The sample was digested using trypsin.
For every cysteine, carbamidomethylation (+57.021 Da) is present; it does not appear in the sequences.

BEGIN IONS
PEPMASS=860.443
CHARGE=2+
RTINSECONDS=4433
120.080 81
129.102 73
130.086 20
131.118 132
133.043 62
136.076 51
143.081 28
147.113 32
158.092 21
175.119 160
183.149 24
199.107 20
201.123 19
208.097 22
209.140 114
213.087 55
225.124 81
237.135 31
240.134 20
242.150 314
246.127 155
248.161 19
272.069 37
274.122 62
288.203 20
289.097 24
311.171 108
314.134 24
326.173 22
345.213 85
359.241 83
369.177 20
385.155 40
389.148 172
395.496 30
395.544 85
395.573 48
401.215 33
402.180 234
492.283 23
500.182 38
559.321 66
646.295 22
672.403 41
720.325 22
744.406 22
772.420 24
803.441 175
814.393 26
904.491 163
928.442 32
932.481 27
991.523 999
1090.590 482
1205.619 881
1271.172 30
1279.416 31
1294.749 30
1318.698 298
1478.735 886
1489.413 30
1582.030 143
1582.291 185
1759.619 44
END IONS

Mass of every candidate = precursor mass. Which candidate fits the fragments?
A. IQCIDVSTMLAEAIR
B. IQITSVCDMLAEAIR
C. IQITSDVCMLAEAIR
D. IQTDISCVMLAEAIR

A (IQCIDVSTMLAEAIR).

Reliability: very high
Annotated peaks: 175.119 is y1 +R; 288.203 is y2 +I; 359.241 is y3 +A; 559.321 is y5 +AE; 672.403 is y6 +L; 803.441 is y7 +M; 904.491 is y8 +T; 991.523 is y9 +S; 1090.590 is y10 +V; 1205.619 is y11 +D; 1318.698 is y12 +I; 1478.735 is y13 +C; 242.150 is b2 +IQ; 402.180 is b3 +C; 158.092 is y1-NH3; 225.124 is b2-NH3; 385.155 is b3-NH3; 246.127 is internal CI-CO; 274.122 is internal CI; 289.097 is internal QC; 389.148 is internal CID; 133.043 is Imm-C(cam)